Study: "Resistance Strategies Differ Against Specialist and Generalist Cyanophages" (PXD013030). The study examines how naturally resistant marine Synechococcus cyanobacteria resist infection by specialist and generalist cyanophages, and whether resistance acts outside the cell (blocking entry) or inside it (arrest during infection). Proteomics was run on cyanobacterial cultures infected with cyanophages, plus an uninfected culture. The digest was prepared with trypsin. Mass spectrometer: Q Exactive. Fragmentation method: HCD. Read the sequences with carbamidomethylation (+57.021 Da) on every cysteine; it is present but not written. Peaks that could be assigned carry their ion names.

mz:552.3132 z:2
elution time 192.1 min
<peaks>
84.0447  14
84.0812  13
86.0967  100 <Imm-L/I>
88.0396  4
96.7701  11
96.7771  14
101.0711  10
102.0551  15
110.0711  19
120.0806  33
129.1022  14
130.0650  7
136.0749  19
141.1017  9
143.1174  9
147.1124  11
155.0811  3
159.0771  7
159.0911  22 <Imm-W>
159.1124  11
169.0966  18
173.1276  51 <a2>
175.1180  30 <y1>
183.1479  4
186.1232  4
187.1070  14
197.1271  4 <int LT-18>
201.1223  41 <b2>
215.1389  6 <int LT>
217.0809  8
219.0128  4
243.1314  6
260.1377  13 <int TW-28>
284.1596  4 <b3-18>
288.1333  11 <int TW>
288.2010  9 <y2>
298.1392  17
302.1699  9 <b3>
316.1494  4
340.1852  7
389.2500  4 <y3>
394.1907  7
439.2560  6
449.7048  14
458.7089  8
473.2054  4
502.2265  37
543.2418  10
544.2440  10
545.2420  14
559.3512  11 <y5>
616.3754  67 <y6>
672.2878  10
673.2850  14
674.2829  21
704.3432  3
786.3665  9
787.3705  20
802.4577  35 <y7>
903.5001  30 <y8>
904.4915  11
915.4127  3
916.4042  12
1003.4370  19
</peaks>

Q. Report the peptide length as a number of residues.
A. It has 10 residues.

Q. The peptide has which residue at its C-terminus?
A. R, that is, arginine.

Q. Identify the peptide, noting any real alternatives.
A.
* SLTWGGITLR: confident, 99%

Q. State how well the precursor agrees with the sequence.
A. The m/z calculates to 552.3140, so the error is -1.5 ppm.